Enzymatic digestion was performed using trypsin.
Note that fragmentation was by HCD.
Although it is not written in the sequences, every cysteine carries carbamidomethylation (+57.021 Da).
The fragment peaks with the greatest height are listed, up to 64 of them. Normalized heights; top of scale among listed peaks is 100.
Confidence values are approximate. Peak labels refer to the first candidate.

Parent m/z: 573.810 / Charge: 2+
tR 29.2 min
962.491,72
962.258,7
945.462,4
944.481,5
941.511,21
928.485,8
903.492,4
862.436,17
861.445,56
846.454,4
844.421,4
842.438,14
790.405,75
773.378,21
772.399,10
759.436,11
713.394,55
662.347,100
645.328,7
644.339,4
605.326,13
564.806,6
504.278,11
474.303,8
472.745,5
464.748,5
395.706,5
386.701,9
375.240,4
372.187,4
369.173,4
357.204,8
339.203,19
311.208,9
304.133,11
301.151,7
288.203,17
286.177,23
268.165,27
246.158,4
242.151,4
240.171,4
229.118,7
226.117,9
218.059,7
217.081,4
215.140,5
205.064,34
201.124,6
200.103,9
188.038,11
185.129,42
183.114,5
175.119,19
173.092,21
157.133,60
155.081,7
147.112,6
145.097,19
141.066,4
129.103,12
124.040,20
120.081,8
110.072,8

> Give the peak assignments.
145.097 (internal-TA-CO), 155.081 (internal-TA-H2O), 157.133 (a2), 173.092 (internal-TA), 175.119 (y1), 185.129 (b2), 200.103 (internal-AQ), 215.140 (internal-LT), 217.081 (internal-SE), 268.165 (b3-H2O), 286.177 (b3), 288.203 (y2), 301.151 (internal-TAQ), 339.203 (b4-H2O), 386.701 (y7-H2O^2), 395.706 (y7^2), 472.745 (y9-H2O^2), 504.278 (y4), 564.806 (prec-H2O^2), 605.326 (y5), 644.339 (y6-H2O), 662.347 (y6), 772.399 (y7-H2O), 773.378 (y7-NH3), 790.405 (y7), 844.421 (y8-NH3), 861.445 (y8), 944.481 (y9-H2O), 945.462 (y9-NH3), 962.491 (y9)

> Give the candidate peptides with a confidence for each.
ALTAQGTSELR
Conf.: near certain, 99%

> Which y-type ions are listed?
y1, y2, y4, y5, y6, y7, y8 and y9.

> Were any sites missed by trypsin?
There are none.

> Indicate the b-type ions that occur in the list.
b2 and b3.